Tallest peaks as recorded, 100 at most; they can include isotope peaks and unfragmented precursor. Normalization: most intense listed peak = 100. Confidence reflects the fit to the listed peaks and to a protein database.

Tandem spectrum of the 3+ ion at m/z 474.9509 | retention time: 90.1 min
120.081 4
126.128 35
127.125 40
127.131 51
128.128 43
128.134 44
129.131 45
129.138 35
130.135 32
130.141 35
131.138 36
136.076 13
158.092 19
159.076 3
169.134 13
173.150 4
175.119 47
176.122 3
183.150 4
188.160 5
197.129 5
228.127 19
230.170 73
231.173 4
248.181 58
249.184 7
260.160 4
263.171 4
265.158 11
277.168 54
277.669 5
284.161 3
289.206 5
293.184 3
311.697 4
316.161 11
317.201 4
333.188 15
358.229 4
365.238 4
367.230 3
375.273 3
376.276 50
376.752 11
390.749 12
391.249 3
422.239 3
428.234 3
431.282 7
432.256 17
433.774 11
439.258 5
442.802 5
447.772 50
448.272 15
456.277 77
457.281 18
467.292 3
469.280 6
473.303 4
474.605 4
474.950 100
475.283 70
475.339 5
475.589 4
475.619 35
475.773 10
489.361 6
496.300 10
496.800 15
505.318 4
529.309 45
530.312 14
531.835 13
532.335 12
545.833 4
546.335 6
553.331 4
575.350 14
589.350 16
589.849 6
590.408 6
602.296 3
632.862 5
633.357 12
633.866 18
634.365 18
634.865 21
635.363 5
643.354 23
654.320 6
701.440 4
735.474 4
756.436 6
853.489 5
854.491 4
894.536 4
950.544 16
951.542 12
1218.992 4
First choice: [TMT6plex]-SRPPLNPVSAR
Match confidence: confident
Mods: a TMT 6/10/11-plex tag on the N-terminus | Theoretical neutral mass: 1421.8306 Da | Error: +0.2 ppm | Backbone bonds with an ion: 10 of 10 | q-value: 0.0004 | Neutral mass: 1421.831 Da
Fragment ions:
- 474.950: parent+++
- 456.277: b2-NH3
- 230.170: tag ion
- 475.283: parent+++ iso1
- 277.168: b3-NH3++
- 127.131: reporter ion
- 447.772: b6++
- 175.119: y1
- 529.309: y5
- 129.131: reporter ion
- 128.134: reporter ion
- 128.128: reporter ion
- 127.125: reporter ion
- 131.138: reporter ion
- 475.619: parent+++ iso2
- 129.138: reporter ion
- 130.141: reporter ion
- 126.128: reporter ion
- 130.135: reporter ion
- 643.354: y6
- 158.092: y1-NH3
- 457.281: b2-NH3 iso1
- 432.256: y4
- 589.350: b9++
- 950.544: y9
- 448.272: b6++ iso1
- 333.188: y3
- 530.312: y5 iso1
- 169.134: int. PV-CO
- 951.542: y9 iso1
- 390.749: b5++
- 265.158: y5++
- 316.161: y3-NH3
- 496.300: b7++
- 756.436: y7
- 589.849: b9++ iso1
- 469.280: parent-NH3+++
- 197.129: int. PV
- 289.206: a1
- 853.489: y8
- 439.258: b6-NH3++
- 277.669: b3-NH3++ iso1
- 553.331: b3-NH3
- 894.536: b6
- 854.491: y8 iso1
- 545.833: b8++
- 473.303: b2
- 231.173: tag ion iso1
- 317.201: b1
- 176.122: y1 iso1
- 284.161: int. PVS
- 391.249: b5++ iso1
- 422.239: int. PPLN
- 159.076: int. SA

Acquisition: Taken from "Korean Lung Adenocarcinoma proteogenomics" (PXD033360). Material from Homo sapiens was analysed. Recorded for this sample: material: lung tissue; clinical group: never-smoker lung adenocarcinoma without EGFR or ALK alteration; extract: tryptic peptides, high-pH reversed-phase fraction, global proteome; fraction: 20. Protease: trypsin. Note that the data were acquired on Q Exactive with HCD fragmentation.